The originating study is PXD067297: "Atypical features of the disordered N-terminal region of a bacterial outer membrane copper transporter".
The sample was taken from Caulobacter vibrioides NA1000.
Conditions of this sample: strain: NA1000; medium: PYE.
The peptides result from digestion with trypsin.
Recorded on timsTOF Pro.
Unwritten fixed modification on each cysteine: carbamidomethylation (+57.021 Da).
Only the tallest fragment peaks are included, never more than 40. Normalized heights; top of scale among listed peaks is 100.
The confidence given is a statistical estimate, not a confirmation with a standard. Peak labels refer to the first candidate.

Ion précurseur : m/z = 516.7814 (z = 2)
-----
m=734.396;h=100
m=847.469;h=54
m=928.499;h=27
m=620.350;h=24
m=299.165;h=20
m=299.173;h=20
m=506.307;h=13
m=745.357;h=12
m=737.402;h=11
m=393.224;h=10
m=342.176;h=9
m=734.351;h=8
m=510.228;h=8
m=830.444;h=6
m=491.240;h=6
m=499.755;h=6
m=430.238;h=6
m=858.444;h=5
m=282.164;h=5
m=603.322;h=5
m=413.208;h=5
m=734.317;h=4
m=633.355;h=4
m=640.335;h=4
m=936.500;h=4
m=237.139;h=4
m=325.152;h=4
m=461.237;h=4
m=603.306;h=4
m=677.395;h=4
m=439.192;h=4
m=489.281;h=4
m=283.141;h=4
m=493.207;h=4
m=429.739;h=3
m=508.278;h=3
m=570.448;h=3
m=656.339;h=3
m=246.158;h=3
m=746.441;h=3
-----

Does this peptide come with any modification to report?
None to report.

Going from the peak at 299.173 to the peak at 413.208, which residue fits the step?
The separation is 114.035, consistent with asparagine (N) at residue mass 114.043.

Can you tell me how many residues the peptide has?
It contains 9 residues.

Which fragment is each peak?
246.158 y2, 393.224 y3, 506.307 y4, 620.350 y5, 734.396 y6, 847.469 y7, 299.173 b3, 413.208 b4, 640.335 b6, 858.444 b8, 489.281 y4-NH3, 603.322 y5-NH3, 830.444 y7-NH3, 510.228 b5-NH3, 508.278 precursor-NH3^2+, 342.176 LNN internal

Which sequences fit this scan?
NALNNLFAR
Estimated probability: 0.99

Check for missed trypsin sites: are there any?
The peptide contains none.

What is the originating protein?
2-isopropylmalate synthase (leuA, B8H607), residues 502 to 510.